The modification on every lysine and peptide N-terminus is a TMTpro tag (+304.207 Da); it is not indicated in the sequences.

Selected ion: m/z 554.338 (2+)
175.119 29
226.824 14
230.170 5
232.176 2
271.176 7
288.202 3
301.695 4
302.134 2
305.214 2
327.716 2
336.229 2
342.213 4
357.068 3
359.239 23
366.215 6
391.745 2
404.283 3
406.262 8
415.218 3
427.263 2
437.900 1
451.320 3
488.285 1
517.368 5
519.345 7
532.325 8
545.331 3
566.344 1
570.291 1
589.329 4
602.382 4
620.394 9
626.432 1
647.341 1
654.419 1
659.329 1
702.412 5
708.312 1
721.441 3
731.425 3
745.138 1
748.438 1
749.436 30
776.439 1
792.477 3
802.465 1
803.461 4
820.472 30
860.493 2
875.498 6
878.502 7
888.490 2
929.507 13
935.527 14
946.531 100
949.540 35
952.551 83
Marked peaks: y1+ +R 175.119, y2+ +L 288.202, y3+ +A 359.239, y4+ +E 488.285, y5+ +T 589.329, y6+ +L 702.412, b1+ +T 406.262, b2+ +L 519.345, b3+ +T 620.394, b4+ +E 749.436, b5+ +A 820.472, y2-NH3+ 271.176, y3-NH3+ 342.213, b3-H2O+ 602.382, b4-H2O+ 731.425, b5-H2O+ 802.465, a4+ 721.441, a5+ 792.477, p-H2O++ 545.331, internal TEA 302.134, internal LTEA 415.218, tag ion 305.214
Match: TLTEALR (99%)
Monoisotopic mass: 1106.6620 Da; Matched intensity: 35%; Backbone bonds with an ion: 6 of 6; From protein: NADP-dependent malic enzyme (B9G79_09885, A0A1Z3N8R4); Taxon: Bdellovibrio bacteriovorus; Neutral mass: 1106.661 Da; Order taken from the database: none

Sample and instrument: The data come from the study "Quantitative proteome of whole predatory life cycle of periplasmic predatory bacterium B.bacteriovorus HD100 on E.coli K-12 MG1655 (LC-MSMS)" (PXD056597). Sample organism: Bdellovibrio bacteriovorus HD100. The sample: strain: HD100 and K-12 MG1655; material: cell pellet; genotype: wild type; medium: Ca/HEPES buffer. Proteins were cut into peptides with trypsin. Instrument used: Orbitrap Fusion Lumos.